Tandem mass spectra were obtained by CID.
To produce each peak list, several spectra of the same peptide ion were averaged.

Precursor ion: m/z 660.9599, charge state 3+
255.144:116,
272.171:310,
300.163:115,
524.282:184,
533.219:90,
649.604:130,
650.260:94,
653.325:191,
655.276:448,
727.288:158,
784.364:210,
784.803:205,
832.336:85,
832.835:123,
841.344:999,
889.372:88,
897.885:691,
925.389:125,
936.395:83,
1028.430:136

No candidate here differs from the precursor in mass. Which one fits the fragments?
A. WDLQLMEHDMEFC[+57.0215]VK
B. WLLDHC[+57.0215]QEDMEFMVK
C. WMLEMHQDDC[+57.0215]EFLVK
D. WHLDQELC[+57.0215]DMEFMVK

B. Matching b and y ions: 3 for A, 9 for B, 1 for C and 4 for D.

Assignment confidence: 99%
Fragment assignments:
* 524.282 = y4
* 653.325 = y5
* 784.364 = y6
* 1028.430 = y8
* 727.288 = y11++
* 784.803 = y12++
* 841.344 = y13++
* 897.885 = y14++
* 300.163 = b2
* 832.336 = y13-H2O++
* 832.835 = y13-NH3++
* 889.372 = y14-NH3++
* 936.395 = b7-NH3
* 533.219 = b8-NH3++
* 272.171 = a2
* 655.276 = prec-NH3+++